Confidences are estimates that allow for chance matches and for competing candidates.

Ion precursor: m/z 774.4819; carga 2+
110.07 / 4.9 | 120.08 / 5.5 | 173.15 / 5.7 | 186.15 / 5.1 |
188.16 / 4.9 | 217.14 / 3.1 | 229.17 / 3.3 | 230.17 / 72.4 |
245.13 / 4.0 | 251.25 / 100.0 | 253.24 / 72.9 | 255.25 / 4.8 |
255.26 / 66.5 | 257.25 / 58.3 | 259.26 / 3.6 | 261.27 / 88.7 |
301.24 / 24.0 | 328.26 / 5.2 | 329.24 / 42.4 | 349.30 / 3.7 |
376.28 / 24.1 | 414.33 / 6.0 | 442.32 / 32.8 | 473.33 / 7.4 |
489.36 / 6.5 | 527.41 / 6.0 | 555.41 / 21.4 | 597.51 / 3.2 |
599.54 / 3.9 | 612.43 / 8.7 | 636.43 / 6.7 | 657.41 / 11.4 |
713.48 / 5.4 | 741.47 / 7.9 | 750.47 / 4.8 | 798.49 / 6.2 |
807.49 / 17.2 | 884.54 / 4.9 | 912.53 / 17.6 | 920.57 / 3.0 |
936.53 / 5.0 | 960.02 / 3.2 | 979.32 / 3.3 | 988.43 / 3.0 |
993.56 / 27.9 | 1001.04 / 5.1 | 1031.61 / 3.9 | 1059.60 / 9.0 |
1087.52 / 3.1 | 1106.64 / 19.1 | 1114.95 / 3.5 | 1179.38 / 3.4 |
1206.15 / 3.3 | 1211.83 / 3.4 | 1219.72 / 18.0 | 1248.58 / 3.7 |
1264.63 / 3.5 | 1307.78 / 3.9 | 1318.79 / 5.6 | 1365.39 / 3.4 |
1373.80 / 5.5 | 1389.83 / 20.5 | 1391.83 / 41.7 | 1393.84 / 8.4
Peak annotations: [(376.28, "y1"), (489.36, "y2"), (636.43, "y3"), (750.47, "y4"), (807.49, "y5"), (936.53, "y6"), (993.56, "y7"), (1106.64, "y8"), (1219.72, "y9"), (329.24, "b1"), (442.32, "b2"), (555.41, "b3"), (612.43, "b4"), (741.47, "b5"), (798.49, "b6"), (912.53, "b7"), (1059.60, "b8"), (301.24, "a1"), (414.33, "a2"), (527.41, "a3"), (713.48, "a5"), (884.54, "a7"), (1031.61, "a8"), (120.08, "immonium F"), (230.17, "tag ion")]
Suggested sequence: (+229.16)-VLLGEGNFLK(+229.16) 99%
Mods: a TMT 6/10/11-plex tag on the N-terminus and a TMT 6/10/11-plex tag on K10 | Calculated monoisotopic mass: 1546.9489 Da | Mass error: +0.3 ppm | Explained intensity: 41% | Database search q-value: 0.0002 | From protein: Dynein heavy chain, axonemal (MGAL_10B071738, A0A8B6E1I1) | Protein's organism: Mytilus galloprovincialis | Residues the ladder does not order: none

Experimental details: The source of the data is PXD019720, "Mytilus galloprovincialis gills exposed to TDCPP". Sampled organism(s): Mytilus galloprovincialis. The sample: run type: fraction series; material: gills; mixed conditions: control, solvent control (acetone) and TDCPP 10 µg/L at 7 and 28 days; extract: high pH reversed-phase peptide fraction; fraction: fraction 7. Protease for the digest: trypsin. The instrument was LTQ Orbitrap Elite.